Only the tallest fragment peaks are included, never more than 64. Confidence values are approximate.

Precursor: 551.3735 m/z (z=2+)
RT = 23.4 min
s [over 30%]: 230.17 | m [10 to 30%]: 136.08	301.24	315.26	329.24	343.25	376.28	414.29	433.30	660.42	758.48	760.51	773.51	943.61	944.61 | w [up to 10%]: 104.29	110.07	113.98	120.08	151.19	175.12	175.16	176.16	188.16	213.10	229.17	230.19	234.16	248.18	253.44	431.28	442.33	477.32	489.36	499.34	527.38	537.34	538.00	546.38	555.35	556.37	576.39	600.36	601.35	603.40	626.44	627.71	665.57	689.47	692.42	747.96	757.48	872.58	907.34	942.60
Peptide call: [TMT6plex]-VLGGLGK[TMT6plex]
Chance of being right: 0.99
PTMs: a TMT 6/10/11-plex tag on the N-terminus and a TMT 6/10/11-plex tag on K7
Chemical formula: C45[13C]8H94N10[15N]2O12
Error: +0.1 ppm
Backbone bonds with an ion: 6 of 6
Source protein: Condensin complex subunit 2 (NCAPH, A0A8V0ZAJ5)
Organism: Gallus gallus
Order not fixed by the main ion series: none
Assignments: 376.28 is y1, 433.30 is y2, 546.38 is y3, 603.40 is y4, 660.42 is y5, 773.51 is y6, 329.24 is b1, 442.33 is b2, 499.34 is b3, 556.37 is b4, 301.24 is a1, 230.17 is cleaved tag

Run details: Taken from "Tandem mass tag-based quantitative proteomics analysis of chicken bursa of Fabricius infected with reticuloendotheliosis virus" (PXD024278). The sample under study is from Gallus gallus. Experimental condition: strain: specific-pathogen-free chicken; material: bursa of Fabricius; fraction: 5. The proteins were cleaved with trypsin. The fragmentation method was HCD, and the measurements were made on Q Exactive Plus.